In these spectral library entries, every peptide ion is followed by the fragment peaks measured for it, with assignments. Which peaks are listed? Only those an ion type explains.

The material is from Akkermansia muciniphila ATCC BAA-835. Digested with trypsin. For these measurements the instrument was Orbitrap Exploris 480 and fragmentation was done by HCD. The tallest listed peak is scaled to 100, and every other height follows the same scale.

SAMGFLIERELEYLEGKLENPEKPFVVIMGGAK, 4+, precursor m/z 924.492
[104.053, 41] (Imm-M); [120.081, 6] (Imm-F); [129.102, 77] (y1-H2O); [131.081, 34] (a2); [136.076, 20] (Imm-Y); [147.113, 8] (y1); [159.076, 23] (b2); [217.134, 9] (internal PF-CO);
[227.103, 8] (internal PE); [245.129, 11] (internal PF); [332.193, 12] (y4); [344.197, 9] (internal PFV); [347.138, 12] (b4); [355.198, 16] (internal PEK); [463.233, 16] (y5); [466.211, 8] (a5);
[476.192, 6] (b5-H2O); [494.204, 8] (b5); [509.791, 38] (y10++); [573.840, 14] (y11++); [576.318, 17] (y6); [607.291, 7] (b6); [675.386, 22] (y7); [686.886, 9] (y13++);
[688.848, 12] (b12++); [743.908, 8] (y14++); [770.386, 12] (b13++); [774.452, 24] (y8); [864.974, 13] (y16++); [884.970, 11] (y31++++); [885.219, 20] (y31++++ isotope); [885.469, 20] (y31++++ 2nd isotope);
[921.519, 13] (y9); [957.529, 27] (y18++); [992.525, 8] (y26+++); [1018.575, 100] (y10); [1022.052, 28] (y19++); [1030.219, 15] (y27+++); [1040.549, 6] (b18++); [1067.915, 22] (y28+++);
[1105.067, 10] (b19++); [1116.934, 10] (y29+++); [1135.942, 35] (y30+++); [1146.668, 8] (y11); [1160.126, 9] (y21++); [1162.089, 19] (b20++); [1179.618, 18] (y31+++); [1179.955, 45] (y31+++ isotope);
[1247.645, 7] (b11); [1275.135, 19] (b22++); [1339.185, 17] (b23++); [1372.768, 10] (y13); [1376.688, 16] (b12); [1539.755, 6] (b13)
Probability: 0.90